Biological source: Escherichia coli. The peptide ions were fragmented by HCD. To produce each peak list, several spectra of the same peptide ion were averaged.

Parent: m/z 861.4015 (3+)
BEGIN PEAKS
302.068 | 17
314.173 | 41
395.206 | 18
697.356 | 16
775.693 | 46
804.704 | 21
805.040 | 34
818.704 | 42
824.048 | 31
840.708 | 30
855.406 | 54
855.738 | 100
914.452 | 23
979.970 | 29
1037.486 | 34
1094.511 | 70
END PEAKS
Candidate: LGSHNDMTFGEGTSSRDTLRDSAK 60%; something unlisted 40%
What each peak is:
mz,ion
855.738,parent-NH3 3+
1094.511,y20 2+
855.406,parent-H2O 3+
775.693,y21 3+
1037.486,y19 2+
805.040,y22 3+ isotope
979.970,y18 2+
914.452,y17 2+
804.704,y22 3+
395.206,b4
697.356,y13 2+